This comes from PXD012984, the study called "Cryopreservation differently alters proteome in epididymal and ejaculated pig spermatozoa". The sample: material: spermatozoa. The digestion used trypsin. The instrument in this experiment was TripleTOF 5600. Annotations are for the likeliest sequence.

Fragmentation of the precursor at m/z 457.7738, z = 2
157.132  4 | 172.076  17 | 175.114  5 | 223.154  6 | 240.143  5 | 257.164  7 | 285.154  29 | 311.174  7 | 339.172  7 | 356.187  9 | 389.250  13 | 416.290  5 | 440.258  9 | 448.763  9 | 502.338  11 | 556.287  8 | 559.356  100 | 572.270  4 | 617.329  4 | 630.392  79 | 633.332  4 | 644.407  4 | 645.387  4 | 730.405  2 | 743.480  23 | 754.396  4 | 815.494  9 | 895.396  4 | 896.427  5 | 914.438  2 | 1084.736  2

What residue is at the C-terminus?
It is arginine (R).

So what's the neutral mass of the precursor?
The expression (m/z − 1.00728) × 2 evaluates to 913.533 Da.

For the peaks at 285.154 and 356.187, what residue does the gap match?
The peaks are 71.033 apart, matching alanine (A) with residue mass 71.037.

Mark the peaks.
{"y3 +TIR": 389.250, "y4 +L": 502.338, "y5 +G": 559.356, "y6 +A": 630.392, "y7 +L": 743.480, "b3 +GNL": 285.154, "b4 +A": 356.187, "b4-17": 339.172, "a3": 257.164, "p-18^2+": 448.763}

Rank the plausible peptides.
GNLAGLTIR (prob. 0.99)